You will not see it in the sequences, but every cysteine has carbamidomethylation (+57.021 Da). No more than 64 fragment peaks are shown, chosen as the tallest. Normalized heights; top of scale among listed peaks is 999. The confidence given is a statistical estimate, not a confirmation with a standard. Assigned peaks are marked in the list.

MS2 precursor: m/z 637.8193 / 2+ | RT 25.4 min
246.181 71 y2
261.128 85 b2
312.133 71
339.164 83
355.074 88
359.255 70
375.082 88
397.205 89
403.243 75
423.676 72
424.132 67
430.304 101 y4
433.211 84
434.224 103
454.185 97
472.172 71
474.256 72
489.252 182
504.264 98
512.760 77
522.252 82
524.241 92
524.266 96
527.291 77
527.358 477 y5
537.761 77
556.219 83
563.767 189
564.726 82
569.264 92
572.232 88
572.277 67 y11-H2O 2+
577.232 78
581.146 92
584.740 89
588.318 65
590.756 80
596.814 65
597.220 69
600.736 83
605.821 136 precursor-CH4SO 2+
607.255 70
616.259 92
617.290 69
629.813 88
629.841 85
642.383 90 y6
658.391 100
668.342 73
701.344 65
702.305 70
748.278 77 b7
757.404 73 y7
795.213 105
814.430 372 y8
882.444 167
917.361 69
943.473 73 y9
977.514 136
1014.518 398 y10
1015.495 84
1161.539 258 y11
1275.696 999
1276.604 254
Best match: IM[Oxidation]AEGDDPALVK, probability 99%
Modifications: oxidation on M2; Molecular formula: C54H91N13O20S; Precursor mass error: +1.3 ppm; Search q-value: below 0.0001

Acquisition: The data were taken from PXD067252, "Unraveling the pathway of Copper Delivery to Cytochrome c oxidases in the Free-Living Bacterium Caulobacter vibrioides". Taxonomy: Caulobacter vibrioides NA1000. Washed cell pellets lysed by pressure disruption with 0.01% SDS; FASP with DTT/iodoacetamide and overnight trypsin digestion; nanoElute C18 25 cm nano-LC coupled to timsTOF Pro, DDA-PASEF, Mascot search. Recorded for this sample: strain: NA1000; material: whole cells. For digestion, trypsin was used. Spectra were acquired on timsTOF Pro.